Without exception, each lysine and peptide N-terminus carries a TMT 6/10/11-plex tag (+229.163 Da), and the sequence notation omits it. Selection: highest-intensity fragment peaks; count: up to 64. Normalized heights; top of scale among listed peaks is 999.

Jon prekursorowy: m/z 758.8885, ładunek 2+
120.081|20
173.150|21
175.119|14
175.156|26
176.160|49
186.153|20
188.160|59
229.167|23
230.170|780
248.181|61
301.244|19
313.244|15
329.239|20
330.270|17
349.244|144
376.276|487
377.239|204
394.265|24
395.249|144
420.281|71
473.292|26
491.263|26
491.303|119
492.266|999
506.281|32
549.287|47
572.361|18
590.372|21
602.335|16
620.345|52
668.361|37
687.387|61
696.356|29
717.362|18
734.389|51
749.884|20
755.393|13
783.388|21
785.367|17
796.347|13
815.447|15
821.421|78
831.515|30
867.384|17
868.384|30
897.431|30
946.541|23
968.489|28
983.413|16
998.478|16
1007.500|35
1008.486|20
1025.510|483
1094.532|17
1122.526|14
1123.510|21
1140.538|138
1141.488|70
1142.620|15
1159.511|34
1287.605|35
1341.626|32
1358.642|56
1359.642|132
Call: FDGFSNEDK
Certainty: highly likely
Modified residues: only the fixed ones
Precursor mass error: +0.9 ppm
Precursor neutral mass: 1515.762 Da
Residues whose order the peaks leave open: none
Ions assigned: 120.081 Imm-F; 230.170 whole tag; 349.244 a(1); 376.276 y(1); 377.239 b(1); 473.292 y(2)-H2O; 491.303 y(2); 492.266 b(2); 549.287 b(3); 602.335 y(3)-H2O; 620.345 y(3); 668.361 a(4); 696.356 b(4); 717.362 y(4)-NH3; 734.389 y(4); 749.884 precursor-H2O^2+; 755.393 a(5); 783.388 b(5); 821.421 y(5); 897.431 b(6); 968.489 y(6); 1007.500 y(7)-H2O; 1008.486 y(7)-NH3; 1025.510 y(7); 1122.526 y(8)-H2O; 1140.538 y(8)

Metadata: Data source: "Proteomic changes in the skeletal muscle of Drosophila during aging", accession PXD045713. The sample was obtained from Drosophila melanogaster. Experimental condition: run type: fraction series; strain: w1118; material: thorax (skeletal muscle), male; mixed conditions: age 1 week and 8 weeks; fraction: 13. The proteins underwent trypsin digestion. MS instrument: Orbitrap Fusion | fragmentation: HCD.